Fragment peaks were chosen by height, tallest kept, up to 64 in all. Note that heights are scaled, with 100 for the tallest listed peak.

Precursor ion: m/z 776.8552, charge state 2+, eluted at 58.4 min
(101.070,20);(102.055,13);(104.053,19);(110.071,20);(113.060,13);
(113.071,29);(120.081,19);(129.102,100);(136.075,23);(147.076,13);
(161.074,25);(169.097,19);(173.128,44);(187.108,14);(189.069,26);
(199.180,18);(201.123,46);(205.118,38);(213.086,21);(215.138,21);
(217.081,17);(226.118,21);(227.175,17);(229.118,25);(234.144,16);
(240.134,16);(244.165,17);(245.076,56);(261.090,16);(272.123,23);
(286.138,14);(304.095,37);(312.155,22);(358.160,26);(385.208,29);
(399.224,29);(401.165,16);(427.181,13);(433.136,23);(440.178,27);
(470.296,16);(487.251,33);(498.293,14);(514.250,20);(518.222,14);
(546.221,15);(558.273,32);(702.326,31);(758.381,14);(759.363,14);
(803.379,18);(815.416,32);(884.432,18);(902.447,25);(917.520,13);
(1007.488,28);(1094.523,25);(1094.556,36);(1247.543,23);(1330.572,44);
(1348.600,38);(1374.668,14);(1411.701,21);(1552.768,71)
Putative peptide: GMDELSEEDKLTVS (90%)
PTMs: none
Calculated mass: 1551.6974 Da
Share of listed intensity explained: 25%
Bond coverage: 6 of 13
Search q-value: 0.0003
Protein match: ATP synthase F(1) complex catalytic subunit beta, mitochondrial (Atp5f1b, P56480)
Taxon: Mus musculus
Ions assigned: 102.06 is imm E, 104.05 is imm M, 161.07 is a2, 187.11 is y2-H2O, 189.07 is b2, 205.12 is y2, 304.10 is b3, 358.16 is internal DEL, 433.14 is b4, 546.22 is b5, 902.45 is y8-H2O, 1007.49 is y9, 1247.54 is b11, 1330.57 is b12-H2O, 1348.60 is b12

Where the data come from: Species: Mus musculus. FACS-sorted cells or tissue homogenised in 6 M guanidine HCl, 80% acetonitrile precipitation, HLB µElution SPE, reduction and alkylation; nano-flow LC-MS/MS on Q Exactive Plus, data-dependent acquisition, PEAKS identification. The workflow contained no protease digestion step.